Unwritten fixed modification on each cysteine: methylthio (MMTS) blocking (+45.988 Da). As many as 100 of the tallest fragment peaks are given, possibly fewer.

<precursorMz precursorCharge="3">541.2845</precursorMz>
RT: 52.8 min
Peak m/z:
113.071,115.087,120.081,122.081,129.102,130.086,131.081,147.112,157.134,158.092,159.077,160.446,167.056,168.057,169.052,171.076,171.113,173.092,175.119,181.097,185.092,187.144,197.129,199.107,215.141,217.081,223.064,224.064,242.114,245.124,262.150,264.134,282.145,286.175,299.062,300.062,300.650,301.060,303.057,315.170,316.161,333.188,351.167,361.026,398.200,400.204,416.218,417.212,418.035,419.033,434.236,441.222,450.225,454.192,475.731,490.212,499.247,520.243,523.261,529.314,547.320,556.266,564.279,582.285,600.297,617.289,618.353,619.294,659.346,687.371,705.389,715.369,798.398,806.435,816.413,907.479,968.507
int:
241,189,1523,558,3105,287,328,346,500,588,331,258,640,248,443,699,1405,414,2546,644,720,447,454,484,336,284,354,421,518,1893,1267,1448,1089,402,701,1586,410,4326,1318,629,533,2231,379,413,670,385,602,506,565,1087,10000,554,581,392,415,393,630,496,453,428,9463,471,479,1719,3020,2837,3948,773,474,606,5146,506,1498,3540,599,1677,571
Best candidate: KADTTTPTTSAITASR
ID confidence: almost certain
PTMs: none
Formula: C66H116N20O27
Precursor error: -0.1 ppm
Matched intensity: 62%
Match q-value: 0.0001
From protein: Bromodomain-containing protein 3 (BRD3, Q15059)
Residues: 245-260
Order not shown by the fragments: K1-D3, T5-P7
Fragment matches:
m/z 175.119: y1
m/z 262.150: y2
m/z 333.188: y3
m/z 434.236: y4
m/z 547.320: y5
m/z 618.353: y6
m/z 705.389: y7
m/z 806.435: y8
m/z 907.479: y9
m/z 315.170: b3
m/z 416.218: b4
m/z 715.369: b7
m/z 816.413: b8
m/z 158.092: y1-17
m/z 245.124: y2-17
m/z 316.161: y3-17
m/z 417.212: y4-17
m/z 529.314: y5-18
m/z 687.371: y7-18
m/z 398.200: b4-18
m/z 499.247: b5-18
m/z 600.297: b6-18
m/z 300.650: b6-18(2+)
m/z 798.398: b8-18
m/z 450.225: b9-18(2+)
m/z 131.081: int. SA-28
m/z 159.077: int. SA
m/z 171.113: int. TP-28
m/z 173.092: int. TA
m/z 181.097: int. TP-18
m/z 199.107: int. TP
m/z 217.081: int. DT
m/z 286.175: int. AIT

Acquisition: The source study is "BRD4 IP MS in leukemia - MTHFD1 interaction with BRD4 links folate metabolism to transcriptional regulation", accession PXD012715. The biological source of the sample is Homo sapiens. The protein sample was treated with trypsin for digestion. Note that the data were acquired on Q Exactive with HCD fragmentation.